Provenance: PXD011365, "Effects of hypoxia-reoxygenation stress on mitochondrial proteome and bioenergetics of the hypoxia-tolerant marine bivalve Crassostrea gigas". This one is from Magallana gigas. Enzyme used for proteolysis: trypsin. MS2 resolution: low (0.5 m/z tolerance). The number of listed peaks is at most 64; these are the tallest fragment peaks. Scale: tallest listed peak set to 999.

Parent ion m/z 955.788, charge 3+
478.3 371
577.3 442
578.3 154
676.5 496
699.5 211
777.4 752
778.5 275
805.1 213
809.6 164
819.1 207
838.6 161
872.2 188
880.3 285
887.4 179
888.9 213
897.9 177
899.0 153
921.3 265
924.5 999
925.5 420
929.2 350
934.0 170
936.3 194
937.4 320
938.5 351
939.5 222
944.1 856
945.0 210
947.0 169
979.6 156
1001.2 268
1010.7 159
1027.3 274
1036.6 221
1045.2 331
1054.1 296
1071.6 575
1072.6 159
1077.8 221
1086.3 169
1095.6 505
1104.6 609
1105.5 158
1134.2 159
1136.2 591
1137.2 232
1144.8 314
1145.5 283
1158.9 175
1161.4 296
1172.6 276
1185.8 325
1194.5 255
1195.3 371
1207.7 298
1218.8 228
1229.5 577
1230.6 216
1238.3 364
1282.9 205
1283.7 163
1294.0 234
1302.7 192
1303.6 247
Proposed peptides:
- TSLENITSETMKDWGTFFTVVSESR: 99%
Chemical formula: C125H193N31O44S; Monoisotopic mass: 2864.3538 Da; Share of listed intensity explained: 49%; Bonds covered: 16 of 24; Species: Magallana gigas
Annotation: 478.3 -> y4 | 577.3 -> y5 | 578.3 -> y5 isotope | 676.5 -> y6 | 777.4 -> y7 | 778.5 -> y7 isotope | 819.1 -> b14^2+ | 838.6 -> b15-H2O^2+ | 924.5 -> y8 | 925.5 -> y8 isotope | 1010.7 -> y17^2+ | 1045.2 -> b18^2+ | 1054.1 -> y18^2+ | 1071.6 -> y9 | 1072.6 -> y9 isotope | 1095.6 -> b19^2+ | 1104.6 -> y19^2+ | 1136.2 -> b20-H2O^2+ | 1161.4 -> y20^2+ | 1172.6 -> y10 | 1185.8 -> b21-H2O^2+ | 1207.7 -> b11 | 1238.3 -> b22^2+ | 1282.9 -> y22^2+ | 1302.7 -> b23^2+